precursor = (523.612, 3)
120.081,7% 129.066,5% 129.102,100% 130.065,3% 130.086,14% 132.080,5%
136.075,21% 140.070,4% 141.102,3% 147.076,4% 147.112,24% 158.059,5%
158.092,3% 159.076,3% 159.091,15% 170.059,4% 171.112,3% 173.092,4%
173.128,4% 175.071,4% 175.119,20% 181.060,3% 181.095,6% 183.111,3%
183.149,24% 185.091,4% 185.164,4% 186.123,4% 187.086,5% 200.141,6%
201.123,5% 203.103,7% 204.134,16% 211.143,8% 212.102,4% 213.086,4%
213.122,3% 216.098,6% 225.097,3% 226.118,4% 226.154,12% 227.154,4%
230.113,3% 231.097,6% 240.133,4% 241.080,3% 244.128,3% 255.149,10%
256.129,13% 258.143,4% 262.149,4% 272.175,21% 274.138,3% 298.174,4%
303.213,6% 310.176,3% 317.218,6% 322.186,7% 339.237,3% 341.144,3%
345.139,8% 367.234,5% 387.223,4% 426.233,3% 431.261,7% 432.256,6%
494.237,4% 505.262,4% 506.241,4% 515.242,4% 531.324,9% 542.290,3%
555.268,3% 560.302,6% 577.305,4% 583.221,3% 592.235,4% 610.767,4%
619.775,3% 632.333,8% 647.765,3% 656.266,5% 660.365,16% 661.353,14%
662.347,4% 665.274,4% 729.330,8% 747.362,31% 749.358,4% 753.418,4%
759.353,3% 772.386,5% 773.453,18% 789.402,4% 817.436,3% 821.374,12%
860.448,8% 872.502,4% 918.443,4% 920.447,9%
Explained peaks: y1-H2O = 129.102 | y1-NH3 = 130.086 | y1 = 147.112 | y2-H2O = 186.123 | y2 = 204.134 | b2 = 226.154 | y3 = 317.218 | y4 = 431.261 | b9²⁺ = 505.262 | y9-NH3²⁺ = 515.242 | y5-H2O = 542.290 | y5 = 560.302 | y6 = 661.353 | y7-NH3 = 772.386 | y7 = 789.402 | y8 = 918.443
Top hit: PKPISQEQTENLGK 0.99
Bonds covered: 9 of 13 | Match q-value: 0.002 | Taxon: Mus musculus

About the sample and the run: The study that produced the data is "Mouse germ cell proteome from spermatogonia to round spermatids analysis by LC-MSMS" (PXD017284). The analysed material came from Mus musculus. Sample conditions: material: male germ cells; fraction: fraction 1. The peptides result from digestion with trypsin. Measured on Q Exactive HF (HCD).